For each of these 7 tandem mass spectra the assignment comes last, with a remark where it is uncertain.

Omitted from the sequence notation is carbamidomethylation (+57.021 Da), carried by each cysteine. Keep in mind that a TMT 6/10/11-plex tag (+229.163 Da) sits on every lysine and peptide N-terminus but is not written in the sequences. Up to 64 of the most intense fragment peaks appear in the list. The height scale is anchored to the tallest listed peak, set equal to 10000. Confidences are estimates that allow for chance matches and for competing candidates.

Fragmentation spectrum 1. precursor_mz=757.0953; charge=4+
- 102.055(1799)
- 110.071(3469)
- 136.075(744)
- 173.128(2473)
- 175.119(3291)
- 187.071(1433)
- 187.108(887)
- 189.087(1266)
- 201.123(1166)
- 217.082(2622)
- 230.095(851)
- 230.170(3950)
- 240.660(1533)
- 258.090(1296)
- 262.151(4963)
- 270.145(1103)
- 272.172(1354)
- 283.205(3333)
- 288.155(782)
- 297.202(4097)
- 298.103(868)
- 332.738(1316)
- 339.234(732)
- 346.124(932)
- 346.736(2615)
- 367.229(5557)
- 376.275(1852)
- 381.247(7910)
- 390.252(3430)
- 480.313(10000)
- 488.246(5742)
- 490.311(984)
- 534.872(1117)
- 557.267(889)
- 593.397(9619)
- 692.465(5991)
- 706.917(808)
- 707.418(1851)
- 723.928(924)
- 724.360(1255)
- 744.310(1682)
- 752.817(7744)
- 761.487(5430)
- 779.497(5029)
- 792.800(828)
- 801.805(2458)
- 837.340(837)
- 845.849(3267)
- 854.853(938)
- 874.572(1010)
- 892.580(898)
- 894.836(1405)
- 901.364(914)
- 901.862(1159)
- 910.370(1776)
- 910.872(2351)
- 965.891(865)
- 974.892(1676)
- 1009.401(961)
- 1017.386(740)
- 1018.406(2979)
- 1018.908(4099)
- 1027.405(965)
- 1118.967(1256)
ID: HLLVSISEEGEPCCSETGRS(ph)PESR
Confidence in the match: 0.90
Competing matches: nothing close
Peak assignments: Imm-E at 102.06 | Imm-H at 110.07 | SI-28 internal at 173.13 | y1 at 175.12 | EG internal at 187.07 | VS internal at 187.11 | SE-28 internal at 189.09 | SI internal at 201.12 | SE internal at 217.08 | PC-28 internal at 230.10 | intact tag at 230.17 | b2(2+) at 240.66 | PC internal at 258.09 | y2 at 262.15 | SIS-18 internal at 270.15 | SIS internal at 288.16 | b3(2+) at 297.20 | a1 at 339.23 | SEE internal at 346.12 | b4(2+) at 346.74 | b1 at 367.23 | b5-18(2+) at 381.25 | b5(2+) at 390.25 | b2 at 480.31 | y4 at 488.25 | b7(2+) at 490.31 | y13(3+) at 534.87 | y5-98 at 557.27 | b3 at 593.40 | b4 at 692.47 | y13-98(2+) at 752.82 | b5-18 at 761.49 | b5 at 779.50 | y13-18(2+) at 792.80 | y13(2+) at 801.81 | y15-98(2+) at 845.85 | b6-18 at 874.57 | b6 at 892.58 | y15(2+) at 894.84 | y16-98(2+) at 910.37 | y16-98(2+) M+1 at 910.87 | y17-98(2+) at 974.89 | y18-98(2+) at 1018.41 | y18-98(2+) M+1 at 1018.91

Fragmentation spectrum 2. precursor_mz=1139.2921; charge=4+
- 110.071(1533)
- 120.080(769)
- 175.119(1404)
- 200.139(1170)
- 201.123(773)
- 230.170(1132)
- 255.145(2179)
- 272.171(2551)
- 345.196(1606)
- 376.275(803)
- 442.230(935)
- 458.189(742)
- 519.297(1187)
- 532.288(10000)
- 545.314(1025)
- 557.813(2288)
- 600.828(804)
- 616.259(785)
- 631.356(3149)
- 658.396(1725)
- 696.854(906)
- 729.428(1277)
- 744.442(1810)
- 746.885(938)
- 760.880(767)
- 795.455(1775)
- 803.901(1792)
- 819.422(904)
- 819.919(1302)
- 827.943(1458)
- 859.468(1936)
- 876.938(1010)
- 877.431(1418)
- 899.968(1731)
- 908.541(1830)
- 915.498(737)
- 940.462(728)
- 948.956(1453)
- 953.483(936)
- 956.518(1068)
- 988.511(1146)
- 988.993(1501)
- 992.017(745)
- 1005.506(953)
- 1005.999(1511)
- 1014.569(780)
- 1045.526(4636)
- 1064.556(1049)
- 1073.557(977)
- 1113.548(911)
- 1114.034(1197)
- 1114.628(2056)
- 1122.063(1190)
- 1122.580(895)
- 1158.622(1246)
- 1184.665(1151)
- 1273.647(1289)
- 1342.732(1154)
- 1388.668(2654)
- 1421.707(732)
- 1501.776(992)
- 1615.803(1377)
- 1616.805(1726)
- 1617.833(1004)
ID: DSILHLHS(ph)PTQVDSGITDNGGGTLDVNIDDIGEDIVPYPR
Confidence in the match: 0.90
Competing matches: nothing close
Peak assignments: Imm-H at 110.07 | y1 at 175.12 | SI internal at 201.12 | intact tag at 230.17 | y2-17 at 255.15 | y2 at 272.17 | b1 at 345.20 | LDVN internal at 442.23 | NIDD internal at 458.19 | y4 at 532.29 | b3 at 545.31 | b8-98(2+) at 557.81 | y5 at 631.36 | b4 at 658.40 | b10-18(2+) at 696.85 | y6 at 744.44 | b11-18(2+) at 760.88 | b5 at 795.46 | b12(2+) at 819.42 | b12(2+) M+1 at 819.92 | b13-98(2+) at 827.94 | y7 at 859.47 | b13(2+) at 876.94 | b15-98(2+) at 899.97 | b6 at 908.54 | b15(2+) at 948.96 | b16-98(2+) at 956.52 | y8 at 988.51 | b16(2+) at 1005.51 | y9 at 1045.53 | b18-98(2+) at 1064.56 | b18(2+) at 1113.55 | b8-98 at 1114.63 | y10 at 1158.62 | y11 at 1273.65 | y12 at 1388.67 | y13 at 1501.78 | y14 at 1615.80 | y14 M+1 at 1616.81

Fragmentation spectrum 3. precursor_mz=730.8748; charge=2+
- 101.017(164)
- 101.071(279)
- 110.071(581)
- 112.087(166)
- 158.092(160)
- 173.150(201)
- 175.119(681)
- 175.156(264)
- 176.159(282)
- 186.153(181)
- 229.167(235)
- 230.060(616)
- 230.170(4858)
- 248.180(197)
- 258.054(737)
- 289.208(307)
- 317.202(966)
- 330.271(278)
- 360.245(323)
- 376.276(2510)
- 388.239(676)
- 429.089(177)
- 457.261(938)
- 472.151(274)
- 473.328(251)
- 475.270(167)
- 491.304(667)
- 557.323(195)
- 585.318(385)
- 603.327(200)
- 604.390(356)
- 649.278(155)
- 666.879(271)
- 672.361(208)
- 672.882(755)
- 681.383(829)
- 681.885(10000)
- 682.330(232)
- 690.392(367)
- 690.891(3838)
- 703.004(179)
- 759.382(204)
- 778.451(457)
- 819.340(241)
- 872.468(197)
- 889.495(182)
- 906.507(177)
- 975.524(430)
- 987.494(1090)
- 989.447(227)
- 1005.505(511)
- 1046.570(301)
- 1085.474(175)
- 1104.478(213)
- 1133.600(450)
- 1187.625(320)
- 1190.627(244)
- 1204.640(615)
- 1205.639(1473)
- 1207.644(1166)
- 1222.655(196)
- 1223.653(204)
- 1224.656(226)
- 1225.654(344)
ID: SAS(ph)QSSLDK
Confidence in the match: 0.80
Competing matches: SASQS(ph)SLDK, probability 0.15; SASQSS(ph)LDK, probability 0.05
Too few site-determining ions to place the modification firmly.
Peak assignments under the best match: Imm-Q at 101.07 | intact tag at 230.17 | a1 at 289.21 | b1 at 317.20 | a2 at 360.25 | y1 at 376.28 | b2 at 388.24 | b3-98 at 457.26 | y2 at 491.30 | b4-98 at 585.32 | y3 at 604.39 | parent-98(2+) at 681.89 | b6-98 at 759.38 | y5 at 778.45 | b7-98 at 872.47 | y6 at 906.51 | y7-98 at 975.52 | b8-98 at 987.49 | y8-98 at 1046.57 | b8 at 1085.47

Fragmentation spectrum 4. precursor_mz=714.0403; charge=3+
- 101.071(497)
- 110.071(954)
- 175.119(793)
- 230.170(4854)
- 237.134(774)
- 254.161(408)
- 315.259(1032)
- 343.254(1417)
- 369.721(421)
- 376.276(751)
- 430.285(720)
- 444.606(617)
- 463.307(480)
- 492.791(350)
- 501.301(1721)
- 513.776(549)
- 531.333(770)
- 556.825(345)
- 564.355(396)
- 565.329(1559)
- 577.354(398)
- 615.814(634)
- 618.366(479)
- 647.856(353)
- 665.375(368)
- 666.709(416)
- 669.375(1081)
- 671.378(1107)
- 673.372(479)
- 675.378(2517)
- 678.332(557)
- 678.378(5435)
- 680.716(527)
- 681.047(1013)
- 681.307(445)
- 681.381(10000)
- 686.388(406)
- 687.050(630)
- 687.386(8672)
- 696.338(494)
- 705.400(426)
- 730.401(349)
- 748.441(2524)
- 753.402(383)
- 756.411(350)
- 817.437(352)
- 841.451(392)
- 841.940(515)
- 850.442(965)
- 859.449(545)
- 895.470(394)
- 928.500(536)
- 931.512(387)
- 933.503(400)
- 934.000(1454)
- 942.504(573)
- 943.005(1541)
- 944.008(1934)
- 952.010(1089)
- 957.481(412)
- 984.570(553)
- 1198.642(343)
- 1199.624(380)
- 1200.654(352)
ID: LSTSS(ph)PEQPRPSTSK
Confidence in the match: 0.98
Competing matches: nothing close
Peak assignments: Imm-Q at 101.07 | intact tag at 230.17 | PR internal at 254.16 | a1 at 315.26 | b1 at 343.25 | y1 at 376.28 | b2 at 430.29 | y2 at 463.31 | y7-17(2+) at 492.79 | y7(2+) at 501.30 | b3 at 531.33 | y3 at 564.36 | y8(2+) at 565.33 | b4 at 618.37 | b10-98(2+) at 647.86 | y10-18(2+) at 669.38 | y10(2+) at 678.38 | parent-98(3+) at 681.38 | b5-98 at 687.39 | y5 at 748.44 | y12-98(2+) at 756.41 | y14-98(2+) at 850.44 | y7-17 at 984.57

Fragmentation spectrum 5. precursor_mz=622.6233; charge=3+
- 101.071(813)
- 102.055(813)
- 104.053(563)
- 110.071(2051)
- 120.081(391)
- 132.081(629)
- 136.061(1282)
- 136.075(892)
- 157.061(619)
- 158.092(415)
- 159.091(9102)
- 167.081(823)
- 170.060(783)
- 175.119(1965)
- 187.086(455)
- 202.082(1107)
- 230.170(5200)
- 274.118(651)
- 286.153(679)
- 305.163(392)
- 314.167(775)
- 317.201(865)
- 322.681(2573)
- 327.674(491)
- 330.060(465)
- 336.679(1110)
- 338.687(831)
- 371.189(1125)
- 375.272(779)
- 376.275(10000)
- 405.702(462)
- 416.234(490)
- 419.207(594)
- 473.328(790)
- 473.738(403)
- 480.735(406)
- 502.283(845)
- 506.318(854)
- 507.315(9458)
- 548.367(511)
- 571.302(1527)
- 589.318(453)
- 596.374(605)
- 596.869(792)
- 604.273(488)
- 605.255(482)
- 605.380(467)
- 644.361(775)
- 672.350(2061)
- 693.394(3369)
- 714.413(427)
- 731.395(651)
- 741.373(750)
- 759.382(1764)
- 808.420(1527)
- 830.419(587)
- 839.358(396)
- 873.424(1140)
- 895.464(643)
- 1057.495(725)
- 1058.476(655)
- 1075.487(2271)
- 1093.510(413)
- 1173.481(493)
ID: SQGS(ph)TSNSDWMK
Confidence in the match: 0.60
Competing matches: SQGST(ph)SNSDWMK, probability 0.30; SQGSTS(ph)NSDWMK, probability 0.10
Too few site-determining ions to place the modification firmly.
Peak assignments under the best match: Imm-Q at 101.07 | Imm-M at 104.05 | Imm-W at 159.09 | SN internal at 202.08 | intact tag at 230.17 | b1 at 317.20 | y3-17(2+) at 338.69 | y1 at 376.28 | b3 at 502.28 | y2 at 507.32 | b4-98 at 571.30 | b5-98 at 672.35 | y3 at 693.39 | b6-98 at 759.38 | y4 at 808.42 | b7-98 at 873.42 | b9-98 at 1075.49

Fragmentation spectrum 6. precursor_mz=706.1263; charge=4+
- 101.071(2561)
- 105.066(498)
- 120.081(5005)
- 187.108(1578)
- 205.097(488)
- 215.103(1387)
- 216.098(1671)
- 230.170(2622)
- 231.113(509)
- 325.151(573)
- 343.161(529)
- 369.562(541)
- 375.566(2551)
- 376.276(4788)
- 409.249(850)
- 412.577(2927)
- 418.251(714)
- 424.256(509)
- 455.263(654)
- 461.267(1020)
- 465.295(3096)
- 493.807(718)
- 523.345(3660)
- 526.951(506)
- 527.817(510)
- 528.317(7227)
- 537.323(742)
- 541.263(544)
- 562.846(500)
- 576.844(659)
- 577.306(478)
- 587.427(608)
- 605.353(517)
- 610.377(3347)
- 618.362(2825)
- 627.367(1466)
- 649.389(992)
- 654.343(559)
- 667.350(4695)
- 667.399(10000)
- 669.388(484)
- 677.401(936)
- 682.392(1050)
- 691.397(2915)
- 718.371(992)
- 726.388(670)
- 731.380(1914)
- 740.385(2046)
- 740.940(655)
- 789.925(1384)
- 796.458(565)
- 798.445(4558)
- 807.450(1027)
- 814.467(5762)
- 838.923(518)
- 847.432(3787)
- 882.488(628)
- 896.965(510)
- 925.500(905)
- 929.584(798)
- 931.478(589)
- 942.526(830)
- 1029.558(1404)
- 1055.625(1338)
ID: KLGGDGS(ph)PTQVDVSQFGSFK
Confidence in the match: 0.99
Competing matches: nothing close
Peak assignments: Imm-Q at 101.07 | Imm-F at 120.08 | VS internal at 187.11 | FG internal at 205.10 | VD internal at 215.10 | SQ internal at 216.10 | intact tag at 230.17 | QVD internal at 343.16 | y1 at 376.28 | b5(2+) at 465.30 | b6(2+) at 493.81 | y2 at 523.35 | b7-98(2+) at 528.32 | PTQVD internal at 541.26 | b8-98(2+) at 576.84 | b7(2+) at 577.31 | b1 at 587.43 | y3 at 610.38 | b9-98(2+) at 627.37 | y4-18 at 649.39 | b9-18(2+) at 667.35 | y4 at 667.40 | b10-98(2+) at 691.40 | b10-18(2+) at 731.38 | b10(2+) at 740.39 | b11(2+) at 789.93 | y5-18 at 796.46 | b12-98(2+) at 798.45 | y5 at 814.47 | b12-17(2+) at 838.92 | b12(2+) at 847.43 | b13(2+) at 896.97 | y6-17 at 925.50 | b5 at 929.58 | b14-18(2+) at 931.48 | y6 at 942.53 | y7 at 1029.56 | b7-98 at 1055.63

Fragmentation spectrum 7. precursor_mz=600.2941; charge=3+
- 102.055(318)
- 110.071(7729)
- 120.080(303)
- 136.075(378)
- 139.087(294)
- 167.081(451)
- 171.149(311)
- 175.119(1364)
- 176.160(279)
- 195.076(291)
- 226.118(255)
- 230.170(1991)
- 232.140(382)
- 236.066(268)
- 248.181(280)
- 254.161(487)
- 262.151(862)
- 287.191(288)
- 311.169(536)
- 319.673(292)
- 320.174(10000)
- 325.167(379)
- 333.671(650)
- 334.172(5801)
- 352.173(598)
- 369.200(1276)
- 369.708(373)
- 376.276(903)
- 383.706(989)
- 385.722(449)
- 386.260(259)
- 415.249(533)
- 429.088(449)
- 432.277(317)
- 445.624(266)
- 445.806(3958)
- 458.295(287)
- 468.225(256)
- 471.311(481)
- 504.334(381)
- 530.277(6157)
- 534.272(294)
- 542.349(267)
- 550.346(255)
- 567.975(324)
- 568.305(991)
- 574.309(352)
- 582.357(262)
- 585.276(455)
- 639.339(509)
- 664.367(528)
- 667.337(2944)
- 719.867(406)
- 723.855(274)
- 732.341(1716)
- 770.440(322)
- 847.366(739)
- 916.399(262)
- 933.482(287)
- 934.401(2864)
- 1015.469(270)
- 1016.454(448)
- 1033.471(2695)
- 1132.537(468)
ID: GQDHVVSDFSEHGR
Confidence in the match: 0.99
Competing matches: nothing close
Peak assignments: Imm-E at 102.06 | Imm-H at 110.07 | Imm-F at 120.08 | y1 at 175.12 | intact tag at 230.17 | y2 at 232.14 | b1 at 287.19 | b4-18(2+) at 325.17 | b4(2+) at 334.17 | y3-17 at 352.17 | y3 at 369.20 | b5(2+) at 383.71 | b2 at 415.25 | b3 at 530.28 | b8(2+) at 534.27 | y5 at 585.28 | a4 at 639.34 | b4 at 667.34 | y6 at 732.34 | y7 at 847.37 | y8-18 at 916.40 | y8 at 934.40 | y9 at 1033.47 | y10 at 1132.54

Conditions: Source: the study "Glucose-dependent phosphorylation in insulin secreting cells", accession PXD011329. organism=Rattus norvegicus. Protease for the digest: trypsin. The instrument was LTQ Orbitrap Elite.